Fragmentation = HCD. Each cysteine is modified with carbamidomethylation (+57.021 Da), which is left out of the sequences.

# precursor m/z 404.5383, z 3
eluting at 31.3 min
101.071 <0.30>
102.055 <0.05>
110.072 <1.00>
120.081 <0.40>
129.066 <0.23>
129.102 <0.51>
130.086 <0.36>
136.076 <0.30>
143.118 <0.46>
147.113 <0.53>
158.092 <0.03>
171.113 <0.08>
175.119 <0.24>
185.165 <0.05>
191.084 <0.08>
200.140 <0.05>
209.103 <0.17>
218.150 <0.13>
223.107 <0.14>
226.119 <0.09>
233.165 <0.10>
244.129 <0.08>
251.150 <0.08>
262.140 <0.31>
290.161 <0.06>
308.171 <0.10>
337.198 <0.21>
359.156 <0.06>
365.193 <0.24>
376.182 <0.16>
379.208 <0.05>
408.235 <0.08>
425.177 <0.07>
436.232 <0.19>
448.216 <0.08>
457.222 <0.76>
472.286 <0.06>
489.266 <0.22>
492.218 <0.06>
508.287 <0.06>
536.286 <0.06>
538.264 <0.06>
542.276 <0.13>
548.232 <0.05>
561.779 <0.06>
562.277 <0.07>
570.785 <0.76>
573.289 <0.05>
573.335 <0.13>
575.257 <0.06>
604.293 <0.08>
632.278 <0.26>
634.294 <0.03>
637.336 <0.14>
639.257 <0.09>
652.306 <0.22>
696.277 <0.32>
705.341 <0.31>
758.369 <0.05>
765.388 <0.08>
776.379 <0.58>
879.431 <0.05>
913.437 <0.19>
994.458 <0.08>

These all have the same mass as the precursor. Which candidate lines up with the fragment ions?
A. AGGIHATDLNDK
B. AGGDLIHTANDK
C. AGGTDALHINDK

A

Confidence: 0.99
Peak identities: 147.11 is y(1), 262.14 is y(2), 376.18 is y(3), 489.27 is y(4), 604.29 is y(5), 705.34 is y(6), 776.38 is y(7), 913.44 is y(8), 457.22 is y(8)++, 542.28 is y(10)++, 570.79 is y(11)++, 129.07 is b(2), 436.23 is b(5), 129.10 is y(1)-H2O, 130.09 is y(1)-NH3, 244.13 is y(2)-H2O, 359.16 is y(3)-NH3, 758.37 is y(7)-H2O, 448.22 is y(8)-H2O++, 561.78 is y(11)-H2O++, 562.28 is y(11)-NH3++, 101.07 is a(2), 158.09 is a(3), 408.24 is a(5), 143.12 is internal-GI-CO, 171.11 is internal-GI, 209.10 is internal-HA, 251.15 is internal-IH, 308.17 is internal-GIH, 365.19 is internal-GGIH, 379.21 is internal-GIHA, 425.18 is internal-HATD, 110.07 is imm H